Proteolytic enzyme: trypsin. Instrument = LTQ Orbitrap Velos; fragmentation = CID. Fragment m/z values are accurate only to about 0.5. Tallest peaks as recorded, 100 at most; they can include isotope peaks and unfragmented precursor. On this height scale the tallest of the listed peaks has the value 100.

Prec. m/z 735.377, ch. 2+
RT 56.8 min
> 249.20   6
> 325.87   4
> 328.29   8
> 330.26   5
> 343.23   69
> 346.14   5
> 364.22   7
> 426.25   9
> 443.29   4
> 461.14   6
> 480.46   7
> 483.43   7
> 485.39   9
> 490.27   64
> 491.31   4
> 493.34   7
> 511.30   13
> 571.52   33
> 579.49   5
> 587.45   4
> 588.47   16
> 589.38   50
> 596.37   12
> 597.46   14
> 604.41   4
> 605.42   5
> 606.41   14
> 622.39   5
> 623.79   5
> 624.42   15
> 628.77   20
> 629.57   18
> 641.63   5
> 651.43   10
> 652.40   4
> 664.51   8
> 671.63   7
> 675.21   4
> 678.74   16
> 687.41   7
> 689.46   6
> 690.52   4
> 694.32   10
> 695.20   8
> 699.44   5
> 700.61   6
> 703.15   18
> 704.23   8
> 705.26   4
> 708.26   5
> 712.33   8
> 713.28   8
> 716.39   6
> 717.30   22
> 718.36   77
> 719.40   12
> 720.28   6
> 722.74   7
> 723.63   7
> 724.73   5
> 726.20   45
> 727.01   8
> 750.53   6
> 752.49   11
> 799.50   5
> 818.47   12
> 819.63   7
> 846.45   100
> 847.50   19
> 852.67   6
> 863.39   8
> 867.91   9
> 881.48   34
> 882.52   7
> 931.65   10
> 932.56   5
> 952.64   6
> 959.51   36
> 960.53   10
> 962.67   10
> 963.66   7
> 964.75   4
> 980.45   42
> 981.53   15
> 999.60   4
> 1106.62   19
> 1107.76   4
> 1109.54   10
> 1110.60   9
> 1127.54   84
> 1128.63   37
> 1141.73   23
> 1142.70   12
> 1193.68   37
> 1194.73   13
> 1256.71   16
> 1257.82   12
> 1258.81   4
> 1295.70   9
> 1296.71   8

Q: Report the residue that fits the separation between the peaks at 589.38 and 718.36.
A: The spacing comes out at 128.98. That corresponds to glutamate (E), residue mass 129.04.

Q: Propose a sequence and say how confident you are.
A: IYSFLQEVM(+15.99)PAR 99%

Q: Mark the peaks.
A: 343.23 (y3); 490.27 (y4); 589.38 (y5); 718.36 (y6); 846.45 (y7); 959.51 (y8); 1106.62 (y9); 1193.68 (y10); 597.46 (y10(2+)); 364.22 (b3); 511.30 (b4); 624.42 (b5); 752.49 (b6); 881.48 (b7); 980.45 (b8); 1127.54 (b9); 1295.70 (b11); 588.47 (y10-H2O(2+)); 346.14 (b3-H2O); 493.34 (b4-H2O); 606.41 (b5-H2O); 863.39 (b7-H2O); 1109.54 (b9-H2O); 249.20 (a2); 596.37 (a5); 726.20 (p-H2O(2+)); 491.31 (y4 isotope); 719.40 (y6 isotope); 847.50 (y7 isotope); 882.52 (b7 isotope); 960.53 (y8 isotope); 981.53 (b8 isotope); 1107.76 (y9 isotope); 1110.60 (b9-H2O isotope); 1128.63 (b9 isotope); 1194.73 (y10 isotope); 1296.71 (b11 isotope)

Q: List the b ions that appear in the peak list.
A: b3, b4, b5, b6, b7, b8, b9 and b11.